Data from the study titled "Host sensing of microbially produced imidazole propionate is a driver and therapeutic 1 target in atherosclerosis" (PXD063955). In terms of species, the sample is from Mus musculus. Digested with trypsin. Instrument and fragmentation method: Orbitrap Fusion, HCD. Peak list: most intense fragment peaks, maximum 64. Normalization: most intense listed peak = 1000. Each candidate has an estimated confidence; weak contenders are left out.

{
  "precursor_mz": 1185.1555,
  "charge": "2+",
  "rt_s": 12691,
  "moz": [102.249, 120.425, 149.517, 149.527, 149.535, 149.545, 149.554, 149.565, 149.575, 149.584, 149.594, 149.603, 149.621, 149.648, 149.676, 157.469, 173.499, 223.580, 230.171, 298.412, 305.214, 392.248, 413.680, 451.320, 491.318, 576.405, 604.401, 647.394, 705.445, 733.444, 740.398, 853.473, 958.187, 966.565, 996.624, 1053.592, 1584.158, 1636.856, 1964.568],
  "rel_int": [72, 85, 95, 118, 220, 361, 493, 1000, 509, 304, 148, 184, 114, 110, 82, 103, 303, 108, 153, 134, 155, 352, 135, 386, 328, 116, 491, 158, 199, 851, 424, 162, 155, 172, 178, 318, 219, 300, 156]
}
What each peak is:
305.214  cleaved tag
392.248  b1
451.320  y1
491.318  b2
576.405  a3
604.401  b3
705.445  a4
733.444  b4
740.398  y3
853.473  y4
966.565  y5
1053.592  y6
1636.856  y12
Possible sequences:
1. [TMTpro]-SVLEPGNSEVSLIC[Carbamidomethyl]EK[TMTpro] 0.99
Modified residues: a TMTpro tag on the N-terminus, carbamidomethylation on C14 and a TMTpro tag on K16
Chemical formula: C90[13C]14H175N21[15N]4O34S
Precursor mass error: +6.7 ppm
Explained intensity: 43%
Cleavages seen: 9 of 15
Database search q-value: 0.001
Protein: RNA-binding protein Ro60 (RO60, O08848)
Position in protein: 292-307
Precursor neutral mass: 2368.296 Da